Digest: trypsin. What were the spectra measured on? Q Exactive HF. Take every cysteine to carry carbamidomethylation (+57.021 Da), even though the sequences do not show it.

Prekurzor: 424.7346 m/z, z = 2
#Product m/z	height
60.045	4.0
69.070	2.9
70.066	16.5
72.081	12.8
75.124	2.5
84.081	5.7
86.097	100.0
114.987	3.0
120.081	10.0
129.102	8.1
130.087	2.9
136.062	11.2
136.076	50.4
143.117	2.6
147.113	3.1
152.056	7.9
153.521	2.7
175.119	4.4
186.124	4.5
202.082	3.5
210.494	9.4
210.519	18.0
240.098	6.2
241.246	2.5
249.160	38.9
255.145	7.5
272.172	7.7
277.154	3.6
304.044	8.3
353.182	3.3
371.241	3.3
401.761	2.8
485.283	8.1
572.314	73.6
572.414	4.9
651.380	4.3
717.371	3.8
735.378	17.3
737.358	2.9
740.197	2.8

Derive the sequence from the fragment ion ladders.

The precursor at m/z 424.7346 with charge 2+ has a neutral mass of 847.455 Da.

y fragments, read from the C-terminus, starting with one water and one proton (19.018):
y1 175.119: +156.101 = R
y2 272.172: +97.053 = P
y3 371.241: +99.069 = V
y4 485.283: +114.042 = N
y5 572.314: +87.031 = S
y6 735.378: +163.064 = Y
Last y ion to whole peptide (MH+): 113.08 = L/I

The matched peptide is IYSNVPR, calculated mass 847.455 Da. The masses do not tell L from I, so that choice is not read from the ladders.

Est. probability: 99%
Identified fragments:
ion	m/z
S immonium	60.045
P immonium	70.066
V immonium	72.081
L/I immonium	86.097
Y immonium	136.076
y1	175.119
int SN	202.082
a2	249.160
y2-NH3	255.145
y2	272.172
b2	277.154
y3	371.241
y4	485.283
y5	572.314
y6-H2O	717.371
y6	735.378